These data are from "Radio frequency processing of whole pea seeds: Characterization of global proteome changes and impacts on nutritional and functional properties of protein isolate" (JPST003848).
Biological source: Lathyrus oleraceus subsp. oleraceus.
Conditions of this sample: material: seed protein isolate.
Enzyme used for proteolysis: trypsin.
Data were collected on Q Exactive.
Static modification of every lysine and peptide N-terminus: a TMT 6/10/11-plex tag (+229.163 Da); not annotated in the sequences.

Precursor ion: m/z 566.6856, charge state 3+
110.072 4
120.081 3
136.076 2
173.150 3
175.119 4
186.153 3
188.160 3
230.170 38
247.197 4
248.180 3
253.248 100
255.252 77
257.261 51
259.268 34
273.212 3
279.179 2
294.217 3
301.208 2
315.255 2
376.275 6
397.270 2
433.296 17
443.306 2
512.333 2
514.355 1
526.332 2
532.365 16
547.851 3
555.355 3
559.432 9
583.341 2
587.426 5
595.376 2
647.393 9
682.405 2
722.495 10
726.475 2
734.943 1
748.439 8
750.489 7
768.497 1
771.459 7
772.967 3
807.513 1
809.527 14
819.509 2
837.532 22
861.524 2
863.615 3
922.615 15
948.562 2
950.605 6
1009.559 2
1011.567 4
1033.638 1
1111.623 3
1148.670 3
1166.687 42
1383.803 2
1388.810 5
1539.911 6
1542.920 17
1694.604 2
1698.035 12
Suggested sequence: KYSLTDVGK (very strong, 99%)
Mods: only the fixed ones
Formula: C69[13C]12H135N14[15N]3O21
Mass error: +1.0 ppm
Explained intensity: 41%
Bonds covered: 8 of 8
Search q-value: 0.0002
Protein match: Caffeic acid 3-O-methyltransferase (KIW84_010055, A0A9D4YJV1)
Location: 92-100
Stretches of unproven order: none
Interpreted peaks: 376.275 -> y(1) | 433.296 -> y(2) | 532.365 -> y(3) | 647.393 -> y(4) | 748.439 -> y(5) | 861.524 -> y(6) | 948.562 -> y(7) | 1111.623 -> y(8) | 587.426 -> b(1) | 294.217 -> b(1)²⁺ | 750.489 -> b(2) | 837.532 -> b(3) | 950.605 -> b(4) | 526.332 -> b(5)²⁺ | 1166.687 -> b(6) | 514.355 -> y(3)-H2O | 819.509 -> b(3)-H2O | 1033.638 -> b(5)-H2O | 1148.670 -> b(6)-H2O | 559.432 -> a(1) | 722.495 -> a(2) | 809.527 -> a(3) | 922.615 -> a(4) | 1698.035 -> precursor | 136.076 -> immonium Y | 230.170 -> cleaved tag